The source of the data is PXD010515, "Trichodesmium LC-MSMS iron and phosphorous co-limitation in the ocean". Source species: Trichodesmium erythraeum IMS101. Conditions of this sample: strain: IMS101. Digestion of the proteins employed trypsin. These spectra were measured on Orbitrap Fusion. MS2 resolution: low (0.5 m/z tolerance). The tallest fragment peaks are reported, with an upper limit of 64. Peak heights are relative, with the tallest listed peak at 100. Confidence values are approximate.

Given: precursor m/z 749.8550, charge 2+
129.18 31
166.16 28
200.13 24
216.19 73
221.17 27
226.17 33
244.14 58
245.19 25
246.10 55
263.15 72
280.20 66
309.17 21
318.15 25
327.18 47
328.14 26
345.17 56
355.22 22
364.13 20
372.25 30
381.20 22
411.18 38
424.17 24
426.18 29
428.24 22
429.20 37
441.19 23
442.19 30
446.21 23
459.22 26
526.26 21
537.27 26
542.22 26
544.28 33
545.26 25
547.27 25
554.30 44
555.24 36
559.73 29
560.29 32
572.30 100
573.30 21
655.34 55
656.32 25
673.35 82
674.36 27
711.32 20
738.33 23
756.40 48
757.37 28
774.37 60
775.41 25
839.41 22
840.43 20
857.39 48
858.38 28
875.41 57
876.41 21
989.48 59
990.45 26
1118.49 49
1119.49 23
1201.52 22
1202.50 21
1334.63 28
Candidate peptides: {"KNESLTTTNETNF": "99%"}
Modifications: none; Precursor mass error: +0.5 ppm; Bonds covered: 10 of 12; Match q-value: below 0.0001
Peak annotations:
129.18 31 none
166.16 28 y1
200.13 24 none
216.19 73 none
221.17 27 none
226.17 33 b2-NH3
244.14 58 none
245.19 25 none
246.10 55 none
263.15 72 none
280.20 66 y2
309.17 21 none
318.15 25 none
327.18 47 none
328.14 26 none
345.17 56 none
355.22 22 b3-NH3
364.13 20 y3-NH3
372.25 30 b3
381.20 22 y3
411.18 38 none
424.17 24 none
426.18 29 none
428.24 22 none
429.20 37 none
441.19 23 b4-H2O
442.19 30 b4-NH3
446.21 23 none
459.22 26 b4
526.26 21 none
537.27 26 none
542.22 26 none
544.28 33 a5
545.26 25 none
547.27 25 none
554.30 44 b5-H2O
555.24 36 none
559.73 29 b10 2+
560.29 32 none
572.30 100 b5
573.30 21 b5 isotope
655.34 55 b6-H2O
656.32 25 none
673.35 82 b6
674.36 27 b6 isotope
711.32 20 none
738.33 23 none
756.40 48 b7-H2O
757.37 28 none
774.37 60 b7
775.41 25 b7 isotope
839.41 22 none
840.43 20 none
857.39 48 b8-H2O
858.38 28 none
875.41 57 b8
876.41 21 b8 isotope
989.48 59 b9
990.45 26 b9 isotope
1118.49 49 b10
1119.49 23 b10 isotope
1201.52 22 b11-H2O
1202.50 21 none
1334.63 28 none